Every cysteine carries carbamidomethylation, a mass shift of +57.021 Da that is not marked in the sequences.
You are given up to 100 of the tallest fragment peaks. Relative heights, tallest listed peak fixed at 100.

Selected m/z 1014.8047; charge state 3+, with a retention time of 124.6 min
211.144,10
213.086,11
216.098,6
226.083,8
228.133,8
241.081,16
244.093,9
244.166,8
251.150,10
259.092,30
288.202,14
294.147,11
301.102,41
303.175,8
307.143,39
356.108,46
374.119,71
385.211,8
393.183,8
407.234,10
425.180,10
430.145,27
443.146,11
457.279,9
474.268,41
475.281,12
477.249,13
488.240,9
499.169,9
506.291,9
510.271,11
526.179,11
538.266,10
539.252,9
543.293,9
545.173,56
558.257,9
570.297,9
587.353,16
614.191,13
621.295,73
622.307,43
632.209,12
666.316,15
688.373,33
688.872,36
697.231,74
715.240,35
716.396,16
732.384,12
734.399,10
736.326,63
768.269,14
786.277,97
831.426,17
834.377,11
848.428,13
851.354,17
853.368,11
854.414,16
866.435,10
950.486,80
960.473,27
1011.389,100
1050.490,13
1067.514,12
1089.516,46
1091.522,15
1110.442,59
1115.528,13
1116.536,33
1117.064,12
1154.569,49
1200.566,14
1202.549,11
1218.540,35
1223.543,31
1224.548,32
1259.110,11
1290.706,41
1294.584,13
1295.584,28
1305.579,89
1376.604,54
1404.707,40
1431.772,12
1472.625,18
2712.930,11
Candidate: AESHLQSISNLNENQASEEEDELGELR with an M+1 precursor
Match probability: 0.85
Not ruled out: something unlisted, 0.15
Modified residues: none | Theoretical neutral mass: 3040.3857 Da | Bonds covered: 15 of 26 | Taxon: Homo sapiens | Observed mass: 3041.392 Da (M+1 peak) | Order not fixed by the main ion series: A1-H4, S7-I8, S9-N10, L11-Q15, G24-E25, L26-R27
Peak annotations: 288.202 (y(2)); 356.108 (int. EED-H2O); 374.119 (int. EED); 425.180 (b(4)); 474.268 (y(4)); 510.271 (a(5)); 538.266 (b(5)); 587.353 (y(5)); 666.316 (b(6)); 716.396 (y(6)); 736.326 (b(7)-NH3); 831.426 (y(7)); 848.428 (b(8)-H2O); 866.435 (b(8)); 960.473 (y(8)); 1050.490 (b(10)-NH3); 1067.514 (b(10)); 1089.516 (y(9)); 1218.540 (y(10)); 1305.579 (y(11)); 1376.604 (y(12))

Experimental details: Sample source (organism): Homo sapiens. The sample: material: colon mucosa biopsy; clinical group: rheumatoid arthritis, gastrointestinal healthy; method: label-free LC-MS/MS, Q Exactive Plus, positive DDA. The peptide ions were fragmented by HCD.